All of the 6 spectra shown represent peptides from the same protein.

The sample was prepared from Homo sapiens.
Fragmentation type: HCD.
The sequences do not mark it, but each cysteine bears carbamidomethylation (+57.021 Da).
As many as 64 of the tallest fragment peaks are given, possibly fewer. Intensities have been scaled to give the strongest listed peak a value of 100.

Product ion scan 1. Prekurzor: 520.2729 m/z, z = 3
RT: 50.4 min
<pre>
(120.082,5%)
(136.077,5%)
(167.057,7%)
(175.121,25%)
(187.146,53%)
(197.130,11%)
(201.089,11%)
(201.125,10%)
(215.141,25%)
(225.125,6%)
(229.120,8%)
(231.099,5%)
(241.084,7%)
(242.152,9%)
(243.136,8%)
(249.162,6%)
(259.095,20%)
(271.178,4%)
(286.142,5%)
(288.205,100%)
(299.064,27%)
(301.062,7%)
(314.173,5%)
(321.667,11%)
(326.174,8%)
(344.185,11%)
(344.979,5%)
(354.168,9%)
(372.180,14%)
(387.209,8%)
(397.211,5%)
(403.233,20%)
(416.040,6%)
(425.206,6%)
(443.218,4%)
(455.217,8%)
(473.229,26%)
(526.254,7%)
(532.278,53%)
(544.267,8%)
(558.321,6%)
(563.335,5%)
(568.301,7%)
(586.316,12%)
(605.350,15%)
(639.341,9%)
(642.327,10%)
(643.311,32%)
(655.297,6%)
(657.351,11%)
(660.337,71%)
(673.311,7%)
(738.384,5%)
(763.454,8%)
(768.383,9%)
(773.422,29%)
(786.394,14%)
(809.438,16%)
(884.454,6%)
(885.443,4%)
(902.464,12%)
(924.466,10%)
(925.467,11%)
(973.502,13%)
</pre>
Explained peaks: y1+ at 175.121 | y2+ at 288.205 | y3+ at 403.233 | y4+ at 532.278 | y5+ at 660.337 | y6+ at 773.422 | y7+ at 902.464 | y8+ at 973.502 | b2+ at 215.141 | b3+ at 344.185 | b4+ at 473.229 | b5+ at 586.316 | b6+ at 657.351 | b7+ at 786.394 | y2-NH3+ at 271.178 | y5-H2O+ at 642.327 | y5-NH3+ at 643.311 | y5-H2O++ at 321.667 | y7-H2O+ at 884.454 | y7-NH3+ at 885.443 | b2-H2O+ at 197.130 | b3-H2O+ at 326.174 | b4-H2O+ at 455.217 | b5-H2O+ at 568.301 | b6-H2O+ at 639.341 | b7-H2O+ at 768.383 | a2+ at 187.146 | a5+ at 558.321 | int. AE at 201.089 | int. DI-CO at 201.125 | int. LE-H2O at 225.125 | int. DI at 229.120 | int. EE-CO at 231.099 | int. EE-H2O at 241.084 | int. LQ at 242.152 | int. LE at 243.136 | int. EE at 259.095 | int. EIA at 314.173 | int. LEE-H2O at 354.168 | int. LEE at 372.180 | int. EEIA at 443.218
Assignment: TLEEIAELQEDIR
Estimated confidence: 0.99

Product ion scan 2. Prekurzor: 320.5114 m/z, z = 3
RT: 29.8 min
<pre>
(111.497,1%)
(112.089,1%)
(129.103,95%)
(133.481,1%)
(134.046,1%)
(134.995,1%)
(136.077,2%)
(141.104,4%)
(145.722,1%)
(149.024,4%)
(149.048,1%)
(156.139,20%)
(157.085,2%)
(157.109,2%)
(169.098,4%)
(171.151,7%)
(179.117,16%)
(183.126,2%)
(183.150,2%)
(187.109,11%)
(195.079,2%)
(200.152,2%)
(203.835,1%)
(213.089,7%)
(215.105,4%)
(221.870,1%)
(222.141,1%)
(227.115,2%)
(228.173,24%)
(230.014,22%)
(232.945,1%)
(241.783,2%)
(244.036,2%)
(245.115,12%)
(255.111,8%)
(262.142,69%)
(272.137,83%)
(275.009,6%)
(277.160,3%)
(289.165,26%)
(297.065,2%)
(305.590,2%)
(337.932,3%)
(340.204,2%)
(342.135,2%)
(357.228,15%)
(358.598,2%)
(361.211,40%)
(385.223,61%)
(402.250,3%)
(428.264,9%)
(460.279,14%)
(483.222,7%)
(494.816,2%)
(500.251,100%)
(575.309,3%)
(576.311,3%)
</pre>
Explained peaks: y1+ at 134.046 | y2+ at 262.142 | y3+ at 361.211 | y4+ at 460.279 | y5+ at 575.309 | b2+ at 272.137 | b3+ at 385.223 | b4+ at 500.251 | y2-NH3+ at 245.115 | b2-NH3+ at 255.111 | b4-NH3+ at 483.222 | a3+ at 357.228 | int. DV-CO at 187.109 | int. DV at 215.105 | int. VK at 228.173 | imm. R-NH3 at 112.089
Assignment: RDIDVVKD
Estimated confidence: 0.99

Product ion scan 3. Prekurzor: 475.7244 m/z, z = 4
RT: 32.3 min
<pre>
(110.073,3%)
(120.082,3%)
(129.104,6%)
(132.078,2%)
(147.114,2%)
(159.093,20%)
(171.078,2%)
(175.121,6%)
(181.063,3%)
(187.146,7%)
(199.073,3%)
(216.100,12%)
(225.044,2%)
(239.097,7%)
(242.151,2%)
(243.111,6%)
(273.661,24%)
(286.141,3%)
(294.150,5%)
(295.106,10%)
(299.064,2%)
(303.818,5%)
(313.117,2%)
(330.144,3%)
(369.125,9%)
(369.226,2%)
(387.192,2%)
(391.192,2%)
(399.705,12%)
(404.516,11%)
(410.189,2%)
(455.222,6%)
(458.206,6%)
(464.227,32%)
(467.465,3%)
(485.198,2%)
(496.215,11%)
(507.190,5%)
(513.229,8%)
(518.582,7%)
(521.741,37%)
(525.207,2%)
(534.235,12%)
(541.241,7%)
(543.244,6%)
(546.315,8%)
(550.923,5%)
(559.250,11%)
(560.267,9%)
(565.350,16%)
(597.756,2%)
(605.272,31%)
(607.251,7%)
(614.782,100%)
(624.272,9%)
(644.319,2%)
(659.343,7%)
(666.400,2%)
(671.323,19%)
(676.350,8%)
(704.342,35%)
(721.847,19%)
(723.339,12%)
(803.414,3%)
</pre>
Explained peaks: y1+ at 175.121 | y4+ at 546.315 | y4++ at 273.661 | y6++ at 399.705 | y7++ at 464.227 | y8++ at 521.741 | y9++ at 614.782 | y9+++ at 410.189 | y10++ at 671.323 | y11++ at 721.847 | b2+ at 216.100 | b3+ at 330.144 | b4+ at 458.206 | b5+ at 559.250 | y5-NH3+ at 644.319 | y6-NH3++ at 391.192 | y7-H2O++ at 455.222 | y8-NH3++ at 513.229 | b2-NH3+ at 199.073 | b3-NH3+ at 313.117 | b5-H2O+ at 541.241 | int. NQ at 243.111 | imm. H at 110.073 | imm. W at 159.093
Assignment: TNNQTIWDEHDNRTR
Estimated confidence: 0.99

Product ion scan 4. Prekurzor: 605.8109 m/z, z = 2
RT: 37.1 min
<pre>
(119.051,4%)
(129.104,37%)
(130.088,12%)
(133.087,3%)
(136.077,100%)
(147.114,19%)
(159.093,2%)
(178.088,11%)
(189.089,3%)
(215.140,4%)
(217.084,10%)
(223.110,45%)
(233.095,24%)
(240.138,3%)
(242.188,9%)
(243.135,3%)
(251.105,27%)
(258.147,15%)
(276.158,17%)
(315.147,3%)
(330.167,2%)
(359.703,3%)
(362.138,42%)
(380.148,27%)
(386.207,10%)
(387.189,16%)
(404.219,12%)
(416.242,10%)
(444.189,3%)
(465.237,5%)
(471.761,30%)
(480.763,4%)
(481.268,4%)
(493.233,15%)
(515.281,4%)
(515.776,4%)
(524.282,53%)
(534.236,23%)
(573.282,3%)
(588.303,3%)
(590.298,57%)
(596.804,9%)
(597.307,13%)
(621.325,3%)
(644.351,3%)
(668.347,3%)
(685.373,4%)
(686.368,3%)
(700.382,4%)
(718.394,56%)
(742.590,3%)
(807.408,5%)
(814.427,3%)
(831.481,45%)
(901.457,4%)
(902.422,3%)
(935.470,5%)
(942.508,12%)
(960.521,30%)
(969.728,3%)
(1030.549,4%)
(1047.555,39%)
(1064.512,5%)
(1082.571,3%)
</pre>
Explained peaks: y1+ at 147.114 | y2+ at 276.158 | y3+ at 404.219 | y4+ at 590.298 | y5+ at 718.394 | y5++ at 359.703 | y6+ at 831.481 | y6++ at 416.242 | y7+ at 960.521 | y7++ at 480.763 | y8+ at 1047.555 | y8++ at 524.282 | b2+ at 251.105 | b3+ at 380.148 | b4+ at 493.233 | b5+ at 621.325 | b6+ at 807.408 | b7+ at 935.470 | b8+ at 1064.512 | y1-H2O+ at 129.104 | y1-NH3+ at 130.088 | y2-H2O+ at 258.147 | y3-H2O+ at 386.207 | y3-NH3+ at 387.189 | y5-H2O+ at 700.382 | y7-H2O+ at 942.508 | y7-H2O++ at 471.761 | y8-H2O++ at 515.281 | b2-H2O+ at 233.095 | b3-H2O+ at 362.138 | a2+ at 223.110 | a4+ at 465.237 | parent-H2O++ at 596.804 | int. SE-CO at 189.089 | int. EL-CO at 215.140 | int. SE at 217.084 | int. LK at 242.188 | int. EL at 243.135 | int. WQ at 315.147 | int. SEL at 330.167 | int. WQE at 444.189 | imm. Y at 136.077 | imm. W at 159.093 | y7++ isotope at 481.268 | parent-H2O++ isotope at 597.307
Assignment: YSELKWQEK
Estimated confidence: 0.99

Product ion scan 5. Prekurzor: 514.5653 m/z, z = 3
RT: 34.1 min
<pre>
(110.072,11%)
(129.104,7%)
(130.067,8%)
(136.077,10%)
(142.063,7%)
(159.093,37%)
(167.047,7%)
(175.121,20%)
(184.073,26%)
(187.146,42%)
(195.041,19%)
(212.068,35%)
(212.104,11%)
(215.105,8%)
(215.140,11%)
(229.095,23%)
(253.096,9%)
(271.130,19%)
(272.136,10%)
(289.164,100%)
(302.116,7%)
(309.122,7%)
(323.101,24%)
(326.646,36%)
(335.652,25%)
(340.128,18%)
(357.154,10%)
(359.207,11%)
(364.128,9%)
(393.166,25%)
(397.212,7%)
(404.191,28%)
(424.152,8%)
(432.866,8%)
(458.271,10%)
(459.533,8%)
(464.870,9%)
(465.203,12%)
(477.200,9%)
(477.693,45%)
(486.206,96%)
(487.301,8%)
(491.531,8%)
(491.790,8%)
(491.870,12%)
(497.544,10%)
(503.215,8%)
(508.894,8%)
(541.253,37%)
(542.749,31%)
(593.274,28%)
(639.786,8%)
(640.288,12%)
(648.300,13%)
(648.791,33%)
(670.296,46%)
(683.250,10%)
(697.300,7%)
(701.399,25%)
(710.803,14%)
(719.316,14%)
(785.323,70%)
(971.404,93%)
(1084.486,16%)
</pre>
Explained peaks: y1+ at 175.121 | y2+ at 289.164 | y3+ at 404.191 | y4+ at 541.253 | y4++ at 271.130 | y5+ at 670.296 | y5++ at 335.652 | y6+ at 785.323 | y6++ at 393.166 | y7+ at 971.404 | y7++ at 486.206 | y8+ at 1084.486 | y8++ at 542.749 | y9++ at 593.274 | b2+ at 229.095 | b3+ at 357.154 | y2-NH3+ at 272.136 | y5-H2O++ at 326.646 | y7-H2O++ at 477.200 | y7-NH3++ at 477.693 | y10-H2O++ at 648.300 | y10-NH3++ at 648.791 | b2-NH3+ at 212.068 | b3-NH3+ at 340.128 | parent-NH3+++ at 508.894 | int. TI-CO at 187.146 | int. TI at 215.140 | int. HD at 253.096 | int. WD at 302.116 | imm. H at 110.072 | imm. W at 159.093
Assignment: NNQTIWDEHDNR
Estimated confidence: 0.99

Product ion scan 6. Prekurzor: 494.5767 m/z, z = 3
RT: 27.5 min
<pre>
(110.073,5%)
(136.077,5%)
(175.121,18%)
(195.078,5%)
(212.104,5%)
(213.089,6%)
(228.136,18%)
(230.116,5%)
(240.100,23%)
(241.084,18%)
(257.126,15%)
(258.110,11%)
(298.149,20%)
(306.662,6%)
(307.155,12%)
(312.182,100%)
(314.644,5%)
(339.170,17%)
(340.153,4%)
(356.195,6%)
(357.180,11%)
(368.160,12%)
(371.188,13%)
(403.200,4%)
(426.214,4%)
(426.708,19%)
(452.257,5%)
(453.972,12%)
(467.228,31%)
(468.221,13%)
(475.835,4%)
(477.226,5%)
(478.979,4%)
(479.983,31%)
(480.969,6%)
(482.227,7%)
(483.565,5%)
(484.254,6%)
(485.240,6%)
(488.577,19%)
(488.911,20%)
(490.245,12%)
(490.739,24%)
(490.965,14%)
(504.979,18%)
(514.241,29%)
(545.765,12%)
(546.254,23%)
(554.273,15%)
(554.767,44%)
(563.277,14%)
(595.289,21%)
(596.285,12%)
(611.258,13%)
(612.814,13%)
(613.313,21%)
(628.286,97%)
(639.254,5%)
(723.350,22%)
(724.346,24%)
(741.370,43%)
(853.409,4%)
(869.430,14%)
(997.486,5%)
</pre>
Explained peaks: y1+ at 175.121 | y2+ at 312.182 | y4+ at 514.241 | y5+ at 628.286 | y5++ at 314.644 | y6+ at 741.370 | y6++ at 371.188 | y7+ at 869.430 | y8+ at 997.486 | y9++ at 563.277 | y10++ at 612.814 | b2+ at 258.110 | b3+ at 357.180 | b4+ at 485.240 | y5-NH3+ at 611.258 | y6-NH3+ at 724.346 | y7-H2O++ at 426.214 | y7-NH3++ at 426.708 | y8-H2O++ at 490.245 | y8-NH3++ at 490.739 | y9-H2O++ at 554.273 | y9-NH3++ at 554.767 | b2-H2O+ at 240.100 | b2-NH3+ at 241.084 | b3-H2O+ at 339.170 | b3-NH3+ at 340.153 | b4-H2O+ at 467.228 | b5-H2O+ at 595.289 | b6-H2O+ at 723.350 | a2+ at 230.116 | parent-H2O+++ at 488.577 | int. VQ at 228.136 | int. QQ at 257.126 | int. VQQ at 356.195 | int. VQQQ at 484.254 | imm. H at 110.073 | parent-H2O+++ isotope at 488.911
Assignment: QEVQQQLNSDHR
Estimated confidence: 0.99

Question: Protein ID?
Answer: Tektin-2 (TEKT2, Q9UIF3).

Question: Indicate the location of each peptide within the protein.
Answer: TNNQTIWDEHDNRTR (49-63), NNQTIWDEHDNR (50-61), RDIDVVKD (124-131), QEVQQQLNSDHR (166-177), YSELKWQEK (276-284), TLEEIAELQEDIR (286-298).

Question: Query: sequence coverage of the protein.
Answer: Residue count: 57 covered of 430 total (13%).